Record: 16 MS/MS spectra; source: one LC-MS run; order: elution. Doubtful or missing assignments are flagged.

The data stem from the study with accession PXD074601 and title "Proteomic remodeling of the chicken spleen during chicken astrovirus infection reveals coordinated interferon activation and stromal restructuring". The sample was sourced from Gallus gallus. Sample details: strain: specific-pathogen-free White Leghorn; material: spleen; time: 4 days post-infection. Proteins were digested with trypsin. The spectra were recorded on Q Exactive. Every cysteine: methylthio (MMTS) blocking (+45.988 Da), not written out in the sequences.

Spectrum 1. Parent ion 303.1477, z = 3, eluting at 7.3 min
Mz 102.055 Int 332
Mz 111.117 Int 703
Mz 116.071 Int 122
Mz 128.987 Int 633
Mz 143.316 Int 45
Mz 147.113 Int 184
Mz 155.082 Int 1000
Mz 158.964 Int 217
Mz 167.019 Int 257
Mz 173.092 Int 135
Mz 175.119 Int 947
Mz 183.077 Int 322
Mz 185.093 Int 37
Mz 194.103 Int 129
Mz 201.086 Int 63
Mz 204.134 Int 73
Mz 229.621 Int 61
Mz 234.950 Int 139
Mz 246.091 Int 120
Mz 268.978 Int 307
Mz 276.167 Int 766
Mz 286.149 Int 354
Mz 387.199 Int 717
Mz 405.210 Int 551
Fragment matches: none
Interpretation: unidentified

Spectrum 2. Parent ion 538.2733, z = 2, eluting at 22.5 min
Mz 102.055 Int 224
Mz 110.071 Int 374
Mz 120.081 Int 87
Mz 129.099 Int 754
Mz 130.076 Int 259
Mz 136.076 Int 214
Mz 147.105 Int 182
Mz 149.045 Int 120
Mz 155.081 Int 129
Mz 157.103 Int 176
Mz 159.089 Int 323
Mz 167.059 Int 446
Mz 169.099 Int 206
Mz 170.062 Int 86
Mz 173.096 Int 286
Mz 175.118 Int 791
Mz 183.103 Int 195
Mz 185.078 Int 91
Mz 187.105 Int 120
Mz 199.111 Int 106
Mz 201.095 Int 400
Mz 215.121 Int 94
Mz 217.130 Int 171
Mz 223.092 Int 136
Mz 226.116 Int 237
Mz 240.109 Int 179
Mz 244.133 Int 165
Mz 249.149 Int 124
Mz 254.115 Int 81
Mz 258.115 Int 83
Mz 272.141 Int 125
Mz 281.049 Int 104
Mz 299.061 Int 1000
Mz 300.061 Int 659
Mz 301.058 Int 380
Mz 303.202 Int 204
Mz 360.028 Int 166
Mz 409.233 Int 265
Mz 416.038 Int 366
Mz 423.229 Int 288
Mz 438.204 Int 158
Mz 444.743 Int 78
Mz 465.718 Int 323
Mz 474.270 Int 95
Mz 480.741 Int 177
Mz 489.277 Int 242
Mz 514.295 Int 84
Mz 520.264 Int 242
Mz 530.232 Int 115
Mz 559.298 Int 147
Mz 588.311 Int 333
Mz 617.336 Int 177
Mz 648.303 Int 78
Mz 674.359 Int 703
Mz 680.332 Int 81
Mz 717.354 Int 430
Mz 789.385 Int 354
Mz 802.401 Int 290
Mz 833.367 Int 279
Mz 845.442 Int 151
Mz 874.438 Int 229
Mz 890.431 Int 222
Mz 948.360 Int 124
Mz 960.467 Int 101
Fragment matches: none
Interpretation: none found

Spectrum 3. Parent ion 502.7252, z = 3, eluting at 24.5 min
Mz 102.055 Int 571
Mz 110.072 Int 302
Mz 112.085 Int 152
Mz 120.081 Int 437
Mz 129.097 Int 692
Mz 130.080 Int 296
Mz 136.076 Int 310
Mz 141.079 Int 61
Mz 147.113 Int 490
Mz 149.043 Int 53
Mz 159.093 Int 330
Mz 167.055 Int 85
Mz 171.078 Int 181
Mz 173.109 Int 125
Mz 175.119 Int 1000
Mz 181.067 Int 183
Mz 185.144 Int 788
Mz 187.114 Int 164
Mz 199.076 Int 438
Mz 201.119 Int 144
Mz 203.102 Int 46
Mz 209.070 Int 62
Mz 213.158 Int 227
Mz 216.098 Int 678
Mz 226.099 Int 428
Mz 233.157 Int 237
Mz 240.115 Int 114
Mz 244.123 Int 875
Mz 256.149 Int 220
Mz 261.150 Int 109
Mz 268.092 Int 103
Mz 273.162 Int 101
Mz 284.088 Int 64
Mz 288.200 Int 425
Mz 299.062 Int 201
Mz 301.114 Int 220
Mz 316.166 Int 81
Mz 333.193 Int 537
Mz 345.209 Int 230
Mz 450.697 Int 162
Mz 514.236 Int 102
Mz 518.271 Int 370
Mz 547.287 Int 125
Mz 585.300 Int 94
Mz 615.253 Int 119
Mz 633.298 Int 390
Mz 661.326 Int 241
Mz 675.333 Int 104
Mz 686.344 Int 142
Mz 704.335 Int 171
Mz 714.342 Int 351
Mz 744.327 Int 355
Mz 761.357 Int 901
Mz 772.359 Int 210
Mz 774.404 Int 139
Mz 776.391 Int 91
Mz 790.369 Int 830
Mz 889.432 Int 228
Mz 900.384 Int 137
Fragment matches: none
Interpretation: not identified

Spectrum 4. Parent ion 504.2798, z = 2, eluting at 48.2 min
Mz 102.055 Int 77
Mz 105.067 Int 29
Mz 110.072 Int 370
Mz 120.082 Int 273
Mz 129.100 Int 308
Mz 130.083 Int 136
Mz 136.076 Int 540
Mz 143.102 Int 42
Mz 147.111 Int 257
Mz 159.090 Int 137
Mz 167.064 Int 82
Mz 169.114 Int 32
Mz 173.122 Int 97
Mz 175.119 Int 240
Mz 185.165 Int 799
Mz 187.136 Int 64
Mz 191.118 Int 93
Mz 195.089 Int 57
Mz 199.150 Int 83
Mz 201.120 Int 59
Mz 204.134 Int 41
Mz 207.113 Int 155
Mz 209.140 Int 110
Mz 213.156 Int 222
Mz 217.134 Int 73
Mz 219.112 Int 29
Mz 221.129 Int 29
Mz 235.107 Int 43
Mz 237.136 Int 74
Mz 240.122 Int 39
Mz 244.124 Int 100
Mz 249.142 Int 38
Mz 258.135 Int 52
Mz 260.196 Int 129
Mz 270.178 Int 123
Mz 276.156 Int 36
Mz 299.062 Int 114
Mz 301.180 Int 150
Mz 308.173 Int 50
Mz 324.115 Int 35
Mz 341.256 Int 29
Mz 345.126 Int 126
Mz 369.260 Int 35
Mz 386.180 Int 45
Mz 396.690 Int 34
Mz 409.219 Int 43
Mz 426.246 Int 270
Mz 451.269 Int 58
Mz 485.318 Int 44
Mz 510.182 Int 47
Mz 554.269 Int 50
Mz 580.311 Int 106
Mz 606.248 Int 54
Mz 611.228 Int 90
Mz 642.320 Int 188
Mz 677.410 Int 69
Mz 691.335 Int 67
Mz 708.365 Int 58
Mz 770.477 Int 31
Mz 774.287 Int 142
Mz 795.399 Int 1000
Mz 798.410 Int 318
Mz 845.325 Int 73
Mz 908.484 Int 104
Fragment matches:
* 175.12 = y1
* 451.27 = y3
* 580.31 = y4
* 708.37 = y5
* 795.40 = y6
* 908.48 = y7
* 213.16 = b2
* 691.34 = y5-NH3
* 185.17 = a2
* 102.06 = imm. E
* 136.08 = imm. Y
Interpretation: VISQEIYR (95%)
PTMs: none
Matched intensity: 38%
Organism: Gallus gallus

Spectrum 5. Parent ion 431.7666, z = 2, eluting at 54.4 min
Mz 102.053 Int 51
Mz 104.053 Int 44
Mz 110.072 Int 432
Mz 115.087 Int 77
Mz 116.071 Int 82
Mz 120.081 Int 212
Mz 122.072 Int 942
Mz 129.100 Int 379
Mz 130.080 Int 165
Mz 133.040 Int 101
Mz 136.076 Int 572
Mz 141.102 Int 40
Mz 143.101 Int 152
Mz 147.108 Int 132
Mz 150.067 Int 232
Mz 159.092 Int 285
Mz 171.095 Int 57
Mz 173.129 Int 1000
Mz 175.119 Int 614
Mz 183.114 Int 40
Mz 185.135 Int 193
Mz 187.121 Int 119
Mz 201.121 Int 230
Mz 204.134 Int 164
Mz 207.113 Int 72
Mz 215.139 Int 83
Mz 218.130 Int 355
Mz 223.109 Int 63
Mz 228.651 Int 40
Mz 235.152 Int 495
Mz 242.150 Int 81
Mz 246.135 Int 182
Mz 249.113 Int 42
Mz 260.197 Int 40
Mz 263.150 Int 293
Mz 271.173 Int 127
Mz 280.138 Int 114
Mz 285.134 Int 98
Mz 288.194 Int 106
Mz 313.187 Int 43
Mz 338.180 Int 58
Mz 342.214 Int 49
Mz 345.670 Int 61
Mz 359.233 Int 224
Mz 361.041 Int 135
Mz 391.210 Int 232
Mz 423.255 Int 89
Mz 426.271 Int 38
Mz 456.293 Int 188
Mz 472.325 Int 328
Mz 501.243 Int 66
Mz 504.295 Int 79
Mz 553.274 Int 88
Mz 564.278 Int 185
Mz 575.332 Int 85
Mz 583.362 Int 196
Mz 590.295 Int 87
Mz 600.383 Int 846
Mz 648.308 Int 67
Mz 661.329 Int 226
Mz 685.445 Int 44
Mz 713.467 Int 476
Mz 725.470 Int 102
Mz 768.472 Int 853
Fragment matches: none
Interpretation: no confident match

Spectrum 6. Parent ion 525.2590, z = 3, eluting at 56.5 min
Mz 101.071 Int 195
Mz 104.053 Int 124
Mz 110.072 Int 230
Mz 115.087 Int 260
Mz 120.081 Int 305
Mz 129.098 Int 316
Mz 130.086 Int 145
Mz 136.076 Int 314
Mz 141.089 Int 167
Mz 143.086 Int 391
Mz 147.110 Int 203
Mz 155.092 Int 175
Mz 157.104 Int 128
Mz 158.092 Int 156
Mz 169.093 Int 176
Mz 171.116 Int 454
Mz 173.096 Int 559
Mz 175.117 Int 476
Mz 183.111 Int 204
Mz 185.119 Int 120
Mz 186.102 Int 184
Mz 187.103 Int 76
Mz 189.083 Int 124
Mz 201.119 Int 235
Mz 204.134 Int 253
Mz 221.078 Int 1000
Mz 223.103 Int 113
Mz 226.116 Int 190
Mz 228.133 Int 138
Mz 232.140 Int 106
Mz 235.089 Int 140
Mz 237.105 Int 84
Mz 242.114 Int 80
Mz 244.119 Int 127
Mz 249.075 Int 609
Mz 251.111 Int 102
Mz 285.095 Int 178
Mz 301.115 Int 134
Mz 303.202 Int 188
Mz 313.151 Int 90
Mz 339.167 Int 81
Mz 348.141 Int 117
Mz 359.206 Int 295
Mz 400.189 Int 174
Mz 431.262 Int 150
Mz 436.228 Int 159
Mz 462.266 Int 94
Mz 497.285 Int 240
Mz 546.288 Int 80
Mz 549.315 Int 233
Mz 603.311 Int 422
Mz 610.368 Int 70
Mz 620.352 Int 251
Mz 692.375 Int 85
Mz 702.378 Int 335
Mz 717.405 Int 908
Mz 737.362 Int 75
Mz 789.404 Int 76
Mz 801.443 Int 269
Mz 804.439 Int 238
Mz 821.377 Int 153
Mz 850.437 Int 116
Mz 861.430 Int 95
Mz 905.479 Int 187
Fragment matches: none
Interpretation: no confident match
Several fragments fit a peptide of similar m/z: CVVVGDGAVGK, charge 2, m/z 525.26; its peaks: y2 204.13, y3 303.20, b3 348.14, y5 431.26, y6 546.29, y7 603.31, y8 702.38, y9 801.44

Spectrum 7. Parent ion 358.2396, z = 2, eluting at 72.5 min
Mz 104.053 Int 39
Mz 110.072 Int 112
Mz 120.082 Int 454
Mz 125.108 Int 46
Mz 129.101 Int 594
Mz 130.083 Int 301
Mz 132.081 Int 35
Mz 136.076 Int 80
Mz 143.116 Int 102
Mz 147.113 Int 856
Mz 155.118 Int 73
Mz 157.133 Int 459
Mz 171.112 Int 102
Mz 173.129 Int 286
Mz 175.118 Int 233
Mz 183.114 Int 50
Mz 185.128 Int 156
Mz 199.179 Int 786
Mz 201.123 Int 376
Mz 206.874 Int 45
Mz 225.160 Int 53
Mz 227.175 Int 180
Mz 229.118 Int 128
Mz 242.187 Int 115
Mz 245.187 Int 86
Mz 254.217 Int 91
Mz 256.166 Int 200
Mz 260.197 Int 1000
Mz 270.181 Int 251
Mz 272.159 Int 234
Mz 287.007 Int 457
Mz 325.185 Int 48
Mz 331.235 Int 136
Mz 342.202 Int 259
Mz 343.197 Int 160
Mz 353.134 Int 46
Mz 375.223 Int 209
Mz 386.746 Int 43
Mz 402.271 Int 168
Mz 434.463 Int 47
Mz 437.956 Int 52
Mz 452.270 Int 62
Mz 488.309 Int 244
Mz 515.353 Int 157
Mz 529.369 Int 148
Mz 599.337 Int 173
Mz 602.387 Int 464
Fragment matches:
* 147.11 = y1
* 260.20 = y2
* 331.24 = y3
* 402.27 = y4
* 515.35 = y5
* 201.12 = b2
* 129.10 = y1-H2O
* 242.19 = y2-H2O
* 183.11 = b2-H2O
* 173.13 = a2
* 256.17 = int. IAA
Interpretation: SLIAALK (90%)
PTMs: none
Matched intensity: 38%
Organism: Gallus gallus

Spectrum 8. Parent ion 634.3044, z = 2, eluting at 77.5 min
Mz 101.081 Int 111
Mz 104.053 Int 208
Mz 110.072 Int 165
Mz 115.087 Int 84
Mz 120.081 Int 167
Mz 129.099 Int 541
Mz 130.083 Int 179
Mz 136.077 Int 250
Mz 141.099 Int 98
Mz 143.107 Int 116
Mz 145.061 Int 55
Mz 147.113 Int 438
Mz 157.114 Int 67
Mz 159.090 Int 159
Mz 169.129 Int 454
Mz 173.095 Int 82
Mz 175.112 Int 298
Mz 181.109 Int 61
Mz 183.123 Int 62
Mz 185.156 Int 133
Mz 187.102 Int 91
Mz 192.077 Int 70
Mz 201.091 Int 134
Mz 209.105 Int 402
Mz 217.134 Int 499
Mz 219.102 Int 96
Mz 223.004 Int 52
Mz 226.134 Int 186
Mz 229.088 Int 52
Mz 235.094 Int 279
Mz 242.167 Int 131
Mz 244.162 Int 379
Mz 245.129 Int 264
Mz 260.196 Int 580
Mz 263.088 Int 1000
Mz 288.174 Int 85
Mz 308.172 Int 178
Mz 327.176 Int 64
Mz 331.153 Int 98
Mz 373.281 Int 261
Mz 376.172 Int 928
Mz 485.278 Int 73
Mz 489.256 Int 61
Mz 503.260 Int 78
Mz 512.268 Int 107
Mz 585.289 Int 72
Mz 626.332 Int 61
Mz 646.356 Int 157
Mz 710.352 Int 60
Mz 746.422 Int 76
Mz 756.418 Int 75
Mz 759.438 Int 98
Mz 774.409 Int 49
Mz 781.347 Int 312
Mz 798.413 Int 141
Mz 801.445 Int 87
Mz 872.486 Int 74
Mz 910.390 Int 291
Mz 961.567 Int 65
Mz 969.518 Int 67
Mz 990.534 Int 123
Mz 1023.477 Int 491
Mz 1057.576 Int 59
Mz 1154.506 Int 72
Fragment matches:
* 781.35 = y6
* 910.39 = y7
* 1023.48 = y8
* 1154.51 = y9
* 245.13 = b2
* 217.13 = a2
* 104.05 = imm. M
* 120.08 = imm. F
Interpretation: LMLESQEFDR (60%); alternatively something unlisted (40%)

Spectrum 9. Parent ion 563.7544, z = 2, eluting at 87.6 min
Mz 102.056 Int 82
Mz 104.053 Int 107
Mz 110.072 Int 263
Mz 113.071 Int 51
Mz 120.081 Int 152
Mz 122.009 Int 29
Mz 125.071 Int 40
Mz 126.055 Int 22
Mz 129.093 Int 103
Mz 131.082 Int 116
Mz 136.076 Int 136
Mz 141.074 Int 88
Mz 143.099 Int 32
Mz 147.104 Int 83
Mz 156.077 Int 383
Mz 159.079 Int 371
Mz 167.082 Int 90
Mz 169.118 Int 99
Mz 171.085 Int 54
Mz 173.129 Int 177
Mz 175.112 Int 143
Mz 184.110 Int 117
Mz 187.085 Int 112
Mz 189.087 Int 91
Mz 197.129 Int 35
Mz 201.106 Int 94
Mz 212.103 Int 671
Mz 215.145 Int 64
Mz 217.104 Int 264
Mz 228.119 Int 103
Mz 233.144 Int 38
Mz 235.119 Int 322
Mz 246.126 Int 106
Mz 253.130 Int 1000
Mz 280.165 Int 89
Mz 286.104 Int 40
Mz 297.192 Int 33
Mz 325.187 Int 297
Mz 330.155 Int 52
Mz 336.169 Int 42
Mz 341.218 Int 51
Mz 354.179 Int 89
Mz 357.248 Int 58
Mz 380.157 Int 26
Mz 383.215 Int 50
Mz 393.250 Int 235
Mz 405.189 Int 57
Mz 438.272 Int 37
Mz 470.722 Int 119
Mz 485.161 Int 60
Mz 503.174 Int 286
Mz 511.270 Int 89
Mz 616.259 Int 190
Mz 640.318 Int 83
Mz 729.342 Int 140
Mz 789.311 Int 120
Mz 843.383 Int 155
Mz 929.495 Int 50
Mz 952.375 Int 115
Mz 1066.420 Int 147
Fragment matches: none
Interpretation: no peptide assigned

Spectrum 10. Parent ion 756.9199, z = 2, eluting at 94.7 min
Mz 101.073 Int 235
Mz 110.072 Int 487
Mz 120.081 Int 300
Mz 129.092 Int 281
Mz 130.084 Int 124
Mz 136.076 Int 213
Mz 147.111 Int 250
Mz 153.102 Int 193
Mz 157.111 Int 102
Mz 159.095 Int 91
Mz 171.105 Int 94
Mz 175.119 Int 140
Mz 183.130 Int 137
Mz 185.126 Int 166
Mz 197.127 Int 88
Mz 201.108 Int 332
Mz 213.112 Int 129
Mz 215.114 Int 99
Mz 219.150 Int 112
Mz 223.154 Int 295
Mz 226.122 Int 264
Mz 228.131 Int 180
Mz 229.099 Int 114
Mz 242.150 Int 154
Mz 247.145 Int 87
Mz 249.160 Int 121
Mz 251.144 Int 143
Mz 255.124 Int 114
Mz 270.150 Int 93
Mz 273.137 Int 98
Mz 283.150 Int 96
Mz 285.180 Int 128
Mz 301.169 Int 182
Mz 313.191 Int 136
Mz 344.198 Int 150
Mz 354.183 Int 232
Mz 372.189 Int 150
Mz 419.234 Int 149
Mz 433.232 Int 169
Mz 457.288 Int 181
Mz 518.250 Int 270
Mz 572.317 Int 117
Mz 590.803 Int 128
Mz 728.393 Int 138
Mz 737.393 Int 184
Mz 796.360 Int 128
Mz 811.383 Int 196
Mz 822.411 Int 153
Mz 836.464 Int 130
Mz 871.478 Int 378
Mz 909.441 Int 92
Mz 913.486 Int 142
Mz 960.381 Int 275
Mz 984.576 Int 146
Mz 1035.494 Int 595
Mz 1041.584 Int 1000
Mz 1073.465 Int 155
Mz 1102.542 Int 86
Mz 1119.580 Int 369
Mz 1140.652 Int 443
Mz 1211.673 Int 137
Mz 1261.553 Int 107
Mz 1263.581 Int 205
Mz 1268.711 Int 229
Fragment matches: none
Interpretation: no peptide assigned

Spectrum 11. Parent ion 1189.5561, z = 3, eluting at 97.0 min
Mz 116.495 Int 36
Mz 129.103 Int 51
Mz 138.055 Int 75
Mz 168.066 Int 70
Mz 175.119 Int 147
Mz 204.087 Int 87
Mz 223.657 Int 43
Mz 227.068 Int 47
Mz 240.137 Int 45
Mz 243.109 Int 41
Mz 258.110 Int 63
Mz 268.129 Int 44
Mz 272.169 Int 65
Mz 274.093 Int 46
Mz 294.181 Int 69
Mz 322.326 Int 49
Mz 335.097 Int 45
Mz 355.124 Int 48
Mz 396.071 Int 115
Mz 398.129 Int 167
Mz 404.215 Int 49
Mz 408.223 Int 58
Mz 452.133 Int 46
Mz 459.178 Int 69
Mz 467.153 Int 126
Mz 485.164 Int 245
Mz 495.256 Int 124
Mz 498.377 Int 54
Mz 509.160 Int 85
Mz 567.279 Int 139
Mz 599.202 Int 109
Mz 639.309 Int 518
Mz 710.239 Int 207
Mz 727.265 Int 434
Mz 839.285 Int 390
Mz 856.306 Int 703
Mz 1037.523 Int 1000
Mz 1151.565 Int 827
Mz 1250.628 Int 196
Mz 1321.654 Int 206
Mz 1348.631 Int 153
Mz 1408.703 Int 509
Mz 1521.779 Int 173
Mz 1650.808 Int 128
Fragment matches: none
Interpretation: not identified

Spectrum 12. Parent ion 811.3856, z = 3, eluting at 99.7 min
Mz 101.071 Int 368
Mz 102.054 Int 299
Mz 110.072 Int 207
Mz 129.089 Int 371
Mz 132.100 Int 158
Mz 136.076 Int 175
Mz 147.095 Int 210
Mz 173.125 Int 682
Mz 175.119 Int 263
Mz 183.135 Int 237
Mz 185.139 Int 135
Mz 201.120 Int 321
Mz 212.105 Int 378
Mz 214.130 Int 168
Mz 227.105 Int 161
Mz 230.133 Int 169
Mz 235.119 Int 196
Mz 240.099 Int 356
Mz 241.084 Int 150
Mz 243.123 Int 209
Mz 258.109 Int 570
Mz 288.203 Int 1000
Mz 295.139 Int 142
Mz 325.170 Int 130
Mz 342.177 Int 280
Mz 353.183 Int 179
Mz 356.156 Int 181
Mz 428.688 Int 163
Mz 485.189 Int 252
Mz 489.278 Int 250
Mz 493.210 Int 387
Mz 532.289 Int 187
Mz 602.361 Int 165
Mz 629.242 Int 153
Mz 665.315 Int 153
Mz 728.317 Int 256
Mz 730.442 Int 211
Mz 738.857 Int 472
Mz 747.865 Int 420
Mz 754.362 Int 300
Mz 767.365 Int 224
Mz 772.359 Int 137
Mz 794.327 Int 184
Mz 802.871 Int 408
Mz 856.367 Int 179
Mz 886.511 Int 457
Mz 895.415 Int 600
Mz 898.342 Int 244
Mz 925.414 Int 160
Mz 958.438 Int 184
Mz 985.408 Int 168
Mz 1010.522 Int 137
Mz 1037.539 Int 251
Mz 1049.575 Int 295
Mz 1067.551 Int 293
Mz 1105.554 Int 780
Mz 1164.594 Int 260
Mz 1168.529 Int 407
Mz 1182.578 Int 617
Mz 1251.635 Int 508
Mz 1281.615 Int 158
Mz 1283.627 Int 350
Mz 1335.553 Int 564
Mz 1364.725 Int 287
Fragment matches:
* 132.10 = y1
* 895.42 = y8
* 1105.55 = y10
* 201.12 = b2
* 101.07 = imm. Q
* 102.05 = imm. E
* 110.07 = imm. H
Interpretation: SLPEEESGVQEAAPLPHSPTDEL (60%); alternatively something unlisted (40%)

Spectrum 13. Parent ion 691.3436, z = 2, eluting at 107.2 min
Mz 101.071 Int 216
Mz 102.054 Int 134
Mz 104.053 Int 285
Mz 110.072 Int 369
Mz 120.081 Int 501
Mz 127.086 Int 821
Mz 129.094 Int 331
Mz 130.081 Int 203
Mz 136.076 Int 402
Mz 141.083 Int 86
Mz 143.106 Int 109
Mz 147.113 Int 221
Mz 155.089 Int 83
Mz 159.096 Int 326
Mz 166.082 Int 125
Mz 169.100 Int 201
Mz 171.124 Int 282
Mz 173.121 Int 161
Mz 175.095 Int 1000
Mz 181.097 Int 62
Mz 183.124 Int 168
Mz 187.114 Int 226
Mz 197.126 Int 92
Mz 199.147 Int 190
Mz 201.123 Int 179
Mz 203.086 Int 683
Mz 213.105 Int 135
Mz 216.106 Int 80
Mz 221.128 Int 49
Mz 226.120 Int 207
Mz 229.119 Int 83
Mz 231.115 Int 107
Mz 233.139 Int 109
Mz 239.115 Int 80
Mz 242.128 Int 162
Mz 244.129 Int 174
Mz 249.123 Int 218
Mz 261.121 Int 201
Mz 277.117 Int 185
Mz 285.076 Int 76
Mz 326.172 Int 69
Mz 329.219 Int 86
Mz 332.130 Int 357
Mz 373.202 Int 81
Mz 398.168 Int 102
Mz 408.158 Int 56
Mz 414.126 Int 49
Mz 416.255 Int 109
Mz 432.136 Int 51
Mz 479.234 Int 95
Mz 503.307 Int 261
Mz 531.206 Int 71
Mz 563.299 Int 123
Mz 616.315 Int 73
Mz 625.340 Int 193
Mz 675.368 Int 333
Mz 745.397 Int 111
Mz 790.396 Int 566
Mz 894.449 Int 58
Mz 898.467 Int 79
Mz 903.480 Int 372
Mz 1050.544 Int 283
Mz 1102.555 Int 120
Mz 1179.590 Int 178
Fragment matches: none
Interpretation: no peptide assigned

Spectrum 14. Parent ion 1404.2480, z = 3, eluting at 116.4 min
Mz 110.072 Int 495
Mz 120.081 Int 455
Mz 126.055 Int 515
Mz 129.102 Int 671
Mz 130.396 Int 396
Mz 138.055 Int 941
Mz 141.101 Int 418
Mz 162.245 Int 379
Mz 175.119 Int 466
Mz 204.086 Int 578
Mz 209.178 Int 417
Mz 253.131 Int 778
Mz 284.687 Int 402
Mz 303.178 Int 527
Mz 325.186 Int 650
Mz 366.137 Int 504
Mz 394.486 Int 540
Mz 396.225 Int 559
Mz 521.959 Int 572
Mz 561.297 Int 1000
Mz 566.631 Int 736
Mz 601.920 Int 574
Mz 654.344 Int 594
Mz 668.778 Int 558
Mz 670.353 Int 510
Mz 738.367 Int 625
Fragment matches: none
Interpretation: unassigned

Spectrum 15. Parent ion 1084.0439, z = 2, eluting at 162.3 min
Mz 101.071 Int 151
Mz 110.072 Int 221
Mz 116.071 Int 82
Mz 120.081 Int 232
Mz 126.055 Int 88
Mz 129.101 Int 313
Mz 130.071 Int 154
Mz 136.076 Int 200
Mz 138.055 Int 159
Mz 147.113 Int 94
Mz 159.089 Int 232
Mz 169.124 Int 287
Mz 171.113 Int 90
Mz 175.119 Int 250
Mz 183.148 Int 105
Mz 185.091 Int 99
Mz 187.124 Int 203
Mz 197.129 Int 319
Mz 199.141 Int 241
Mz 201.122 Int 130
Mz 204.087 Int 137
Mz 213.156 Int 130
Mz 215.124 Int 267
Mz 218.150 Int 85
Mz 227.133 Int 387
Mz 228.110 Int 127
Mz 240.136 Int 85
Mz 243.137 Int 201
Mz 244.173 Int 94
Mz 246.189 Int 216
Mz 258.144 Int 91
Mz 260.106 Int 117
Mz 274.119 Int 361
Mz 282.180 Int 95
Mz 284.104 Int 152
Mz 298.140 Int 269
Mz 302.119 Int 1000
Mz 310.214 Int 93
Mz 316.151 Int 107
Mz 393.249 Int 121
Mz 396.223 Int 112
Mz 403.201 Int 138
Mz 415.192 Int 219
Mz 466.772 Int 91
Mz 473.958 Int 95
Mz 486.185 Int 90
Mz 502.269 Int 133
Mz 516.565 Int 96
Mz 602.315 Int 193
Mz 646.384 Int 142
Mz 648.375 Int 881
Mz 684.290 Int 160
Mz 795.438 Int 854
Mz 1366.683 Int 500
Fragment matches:
* 147.11 = y1
* 393.25 = y3
* 648.38 = y6
* 795.44 = y7
* 1366.68 = y13
* 302.12 = b2
* 415.19 = b3
* 129.10 = y1-H2O
* 284.10 = b2-H2O
* 684.29 = b6-H2O
* 274.12 = a2
* 171.11 = int. GI
* 185.09 = int. PS
* 201.12 = int. TV
* 240.14 = int. GTV-H2O
* 258.14 = int. GTV
* 502.27 = int. PSAFV
* 120.08 = imm. F
* 159.09 = imm. W
Interpretation: DWLEGTVNDATGIFPSAFVK (80%); alternatively something unlisted (20%)

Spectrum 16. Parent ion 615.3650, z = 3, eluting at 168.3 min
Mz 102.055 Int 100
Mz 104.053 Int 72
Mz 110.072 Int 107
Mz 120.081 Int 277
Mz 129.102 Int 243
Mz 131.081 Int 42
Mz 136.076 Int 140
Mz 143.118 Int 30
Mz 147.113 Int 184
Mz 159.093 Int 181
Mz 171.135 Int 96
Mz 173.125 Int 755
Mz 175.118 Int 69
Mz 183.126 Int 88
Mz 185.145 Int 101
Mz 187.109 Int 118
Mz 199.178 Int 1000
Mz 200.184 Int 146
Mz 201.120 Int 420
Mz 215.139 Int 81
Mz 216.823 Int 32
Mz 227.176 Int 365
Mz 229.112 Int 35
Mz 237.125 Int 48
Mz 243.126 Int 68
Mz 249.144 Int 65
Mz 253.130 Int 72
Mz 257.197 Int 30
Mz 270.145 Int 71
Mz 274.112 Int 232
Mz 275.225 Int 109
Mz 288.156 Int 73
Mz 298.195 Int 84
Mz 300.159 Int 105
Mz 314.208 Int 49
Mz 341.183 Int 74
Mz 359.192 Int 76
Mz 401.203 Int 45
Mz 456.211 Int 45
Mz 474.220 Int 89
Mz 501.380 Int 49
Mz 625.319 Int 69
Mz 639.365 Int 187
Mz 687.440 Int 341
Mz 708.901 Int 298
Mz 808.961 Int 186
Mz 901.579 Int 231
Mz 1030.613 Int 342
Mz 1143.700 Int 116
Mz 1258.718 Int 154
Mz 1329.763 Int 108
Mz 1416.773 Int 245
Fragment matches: none
Interpretation: no reliable match